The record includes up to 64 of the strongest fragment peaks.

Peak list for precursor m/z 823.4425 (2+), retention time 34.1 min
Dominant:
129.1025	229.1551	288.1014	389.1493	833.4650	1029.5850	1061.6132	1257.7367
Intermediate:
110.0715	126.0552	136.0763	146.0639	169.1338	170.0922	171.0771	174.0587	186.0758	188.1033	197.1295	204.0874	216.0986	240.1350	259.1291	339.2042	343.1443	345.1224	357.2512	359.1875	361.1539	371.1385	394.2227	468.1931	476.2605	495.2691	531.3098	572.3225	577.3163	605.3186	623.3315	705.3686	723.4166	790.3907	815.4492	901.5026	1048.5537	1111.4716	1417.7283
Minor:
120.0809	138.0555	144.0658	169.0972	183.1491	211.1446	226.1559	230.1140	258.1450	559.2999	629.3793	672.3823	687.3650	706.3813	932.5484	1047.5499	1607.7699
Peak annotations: imm. H = 110.0715, a1 = 146.0639, int PV-CO = 169.1338, b1 = 174.0587, int NT-CO = 188.1033, int PV = 197.1295, y2-H2O = 211.1446, int NT = 216.0986, int KP = 226.1559, y2 = 229.1551, int TQ = 230.1140, b2 = 288.1014, int PIQ = 339.2042, y3 = 357.2512, a3 = 361.1539, b3-H2O = 371.1385, b3 = 389.1493, b4-H2O = 468.1931, int PIQH = 476.2605, int HTQK = 495.2691, y9^2+ = 531.3098, int PVPIQH = 672.3823, int PIQHTQ = 705.3686, y6 = 723.4166, y7-H2O = 833.4650, y9 = 1061.6132, y11 = 1257.7367, b12 = 1417.7283
Proposed sequence: [Acetyl]-MNTPVPIQHTQKPL (99%)
Mods: acetylation on the N-terminus
Mass error: +2.8 ppm
Matched intensity: 62%
Backbone bonds with an ion: 7 of 13
Protein match: Uncharacterized protein LOC113473310 (LOC113473310, A0A3Q0JKB9)
Residues: 1-14
Precursor neutral mass: 1644.870 Da
Order taken from the database: P4-V5, P6-Q8, H9-Q11, P13-L14

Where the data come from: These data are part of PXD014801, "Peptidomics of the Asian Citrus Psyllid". The sample was sourced from Diaphorina citri. No protease was added before measurement. For these measurements the instrument was Orbitrap Fusion Lumos.